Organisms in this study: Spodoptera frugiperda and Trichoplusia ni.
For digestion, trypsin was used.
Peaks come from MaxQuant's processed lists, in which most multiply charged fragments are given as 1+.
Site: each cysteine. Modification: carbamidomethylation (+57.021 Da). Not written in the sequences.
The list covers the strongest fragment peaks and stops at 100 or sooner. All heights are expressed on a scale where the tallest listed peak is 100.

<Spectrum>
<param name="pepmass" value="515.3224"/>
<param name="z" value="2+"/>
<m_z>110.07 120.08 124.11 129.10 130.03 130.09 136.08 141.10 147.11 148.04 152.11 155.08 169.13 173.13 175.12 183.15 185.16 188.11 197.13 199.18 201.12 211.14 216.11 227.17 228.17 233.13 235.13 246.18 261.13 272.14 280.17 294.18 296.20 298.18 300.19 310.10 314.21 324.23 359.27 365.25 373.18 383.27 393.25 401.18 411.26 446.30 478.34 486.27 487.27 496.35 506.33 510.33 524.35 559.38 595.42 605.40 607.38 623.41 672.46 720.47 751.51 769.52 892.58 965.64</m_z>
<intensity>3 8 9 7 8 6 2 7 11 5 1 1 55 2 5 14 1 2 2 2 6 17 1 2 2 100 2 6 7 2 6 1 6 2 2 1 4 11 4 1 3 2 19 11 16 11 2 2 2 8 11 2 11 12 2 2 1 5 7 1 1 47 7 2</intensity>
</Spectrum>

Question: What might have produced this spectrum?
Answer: M(ox)LPLLSLVK, very strong

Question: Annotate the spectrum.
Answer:
| m/z | ion |
|---|---|
| 129.10 | y1-H2O |
| 130.09 | y1-NH3 |
| 147.11 | y1 |
| 173.13 | int LS-CO |
| 183.15 | int LP-CO |
| 197.13 | b2-CH4SO |
| 199.18 | int LL-CO |
| 201.12 | int LS |
| 211.14 | int LP |
| 227.17 | int LL |
| 228.17 | y2-H2O |
| 233.13 | a2 |
| 246.18 | y2 |
| 261.13 | b2 |
| 294.18 | b3-CH4SO |
| 296.20 | int LLS-H2O |
| 300.19 | int SLV |
| 314.21 | int LLS |
| 324.23 | int LPL |
| 359.27 | y3 |
| 411.26 | int PLLS |
| 446.30 | y4 |
| 524.35 | int PLLSL |
| 559.38 | y5 |
| 607.38 | b6-CH4SO |
| 623.41 | int PLLSLV |
| 672.46 | y6 |
| 720.47 | b7-CH4SO |
| 751.51 | y7-H2O |
| 769.52 | y7 |

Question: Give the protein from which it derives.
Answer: Maestro heat-like repeat-containing protein family member 1 (LOC118273114, A0A9R0DA59, Spodoptera frugiperda), residues 172 to 180; it is shared, with other genes numbering 2.